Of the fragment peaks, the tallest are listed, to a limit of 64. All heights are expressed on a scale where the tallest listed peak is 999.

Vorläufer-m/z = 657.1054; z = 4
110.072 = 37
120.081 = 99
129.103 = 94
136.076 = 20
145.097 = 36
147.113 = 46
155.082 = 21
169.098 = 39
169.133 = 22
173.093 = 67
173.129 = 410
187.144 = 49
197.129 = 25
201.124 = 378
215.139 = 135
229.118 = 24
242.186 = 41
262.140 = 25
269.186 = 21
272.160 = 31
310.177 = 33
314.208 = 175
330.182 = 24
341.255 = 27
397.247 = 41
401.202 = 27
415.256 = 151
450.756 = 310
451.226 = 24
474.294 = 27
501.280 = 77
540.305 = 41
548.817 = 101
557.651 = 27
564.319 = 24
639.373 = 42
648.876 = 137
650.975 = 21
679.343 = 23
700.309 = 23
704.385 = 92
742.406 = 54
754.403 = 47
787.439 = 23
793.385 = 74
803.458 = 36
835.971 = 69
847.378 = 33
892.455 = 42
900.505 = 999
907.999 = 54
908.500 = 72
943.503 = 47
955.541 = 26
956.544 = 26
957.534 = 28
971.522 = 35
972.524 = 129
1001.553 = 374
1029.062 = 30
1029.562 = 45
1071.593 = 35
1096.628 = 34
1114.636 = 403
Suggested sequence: TAVEPALEGSPTAGSLKDVVEELK[+57.0215]K
Chance of being right: 10%
Next best: TAVEPALEGSPTAGSLKD[+57.0215]VVEELKK [5%]; TAVEPALEGSPTAGSLK[+57.0215]DVVEELKK [5%]; TAVEPALEGSPTAGSLKDVVEE[+57.0215]LKK [5%]
The doubt is over which residue is modified.
Neutral mass: 2624.392 Da
Labelled peaks for the leading candidate:
ion	m/z
y1-H2O	129.103
a2	145.097
y1	147.113
b2-H2O	155.082
b2	173.093
b3	272.160
b4	401.202
y15^3	557.651
y9-NH3^2	564.319
y21^3	742.406
y14^2	787.439
y15^2	835.971
y17^2	907.999
y17^2+i	908.500
y18^2	972.524
y19^2	1029.062
y19^2+i	1029.562

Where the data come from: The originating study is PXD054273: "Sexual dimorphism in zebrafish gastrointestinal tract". Derived from Danio rerio. Sample conditions: material: gastrointestinal tract. Protease used: trypsin. Instrument used: Q Exactive HF. Fragmentation used: HCD.